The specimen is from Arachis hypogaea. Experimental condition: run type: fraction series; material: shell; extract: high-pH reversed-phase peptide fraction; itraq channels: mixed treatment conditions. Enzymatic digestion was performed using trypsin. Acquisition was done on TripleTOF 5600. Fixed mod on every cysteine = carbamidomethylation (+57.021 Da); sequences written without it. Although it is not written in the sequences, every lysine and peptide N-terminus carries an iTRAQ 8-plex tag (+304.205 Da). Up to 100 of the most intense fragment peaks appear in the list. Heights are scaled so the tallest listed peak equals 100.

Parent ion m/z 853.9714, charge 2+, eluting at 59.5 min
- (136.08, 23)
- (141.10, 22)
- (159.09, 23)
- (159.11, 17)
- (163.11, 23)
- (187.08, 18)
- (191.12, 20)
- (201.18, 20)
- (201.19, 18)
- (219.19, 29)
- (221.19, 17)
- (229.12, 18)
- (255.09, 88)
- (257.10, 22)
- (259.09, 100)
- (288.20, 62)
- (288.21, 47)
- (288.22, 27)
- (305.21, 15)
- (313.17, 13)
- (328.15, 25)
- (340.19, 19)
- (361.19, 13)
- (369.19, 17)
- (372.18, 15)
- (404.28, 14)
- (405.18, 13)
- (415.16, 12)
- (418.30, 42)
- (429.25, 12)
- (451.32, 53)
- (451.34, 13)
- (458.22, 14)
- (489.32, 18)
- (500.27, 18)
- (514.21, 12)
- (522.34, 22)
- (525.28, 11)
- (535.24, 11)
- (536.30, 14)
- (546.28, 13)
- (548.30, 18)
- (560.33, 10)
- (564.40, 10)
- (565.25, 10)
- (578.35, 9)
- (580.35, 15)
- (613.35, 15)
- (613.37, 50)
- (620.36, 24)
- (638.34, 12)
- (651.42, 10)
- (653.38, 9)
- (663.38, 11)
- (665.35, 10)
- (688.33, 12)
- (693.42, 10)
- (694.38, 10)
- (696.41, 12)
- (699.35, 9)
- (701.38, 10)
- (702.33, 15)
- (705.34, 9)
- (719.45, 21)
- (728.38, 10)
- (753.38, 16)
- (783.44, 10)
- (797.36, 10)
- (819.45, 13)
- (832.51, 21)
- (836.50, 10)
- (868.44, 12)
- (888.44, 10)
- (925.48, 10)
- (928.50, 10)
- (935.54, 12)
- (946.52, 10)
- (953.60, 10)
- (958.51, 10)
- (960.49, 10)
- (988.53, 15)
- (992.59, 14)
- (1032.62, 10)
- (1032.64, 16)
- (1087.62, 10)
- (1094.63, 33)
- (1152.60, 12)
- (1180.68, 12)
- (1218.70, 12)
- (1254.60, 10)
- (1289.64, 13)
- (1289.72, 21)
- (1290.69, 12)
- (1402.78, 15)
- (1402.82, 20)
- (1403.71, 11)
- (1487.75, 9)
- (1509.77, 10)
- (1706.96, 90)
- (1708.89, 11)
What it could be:
* LAMVLFDIPDIR (90%)
Mods: only the fixed ones
Elemental formula: C72[13C]7H131N18[15N]O20S
Cleavages seen: 7 of 11
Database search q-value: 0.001
Precursor neutral mass: 1705.928 Da
Order not fixed by the main ion series: A2-M3, I8-D10, I11-R12
Peak assignments: {"y2": 288.21, "b1": 418.30, "y5": 613.37, "b3": 620.36, "b4": 719.45, "y6": 728.38, "b5": 832.51, "y8": 988.53, "y9": 1087.62, "b7": 1094.63}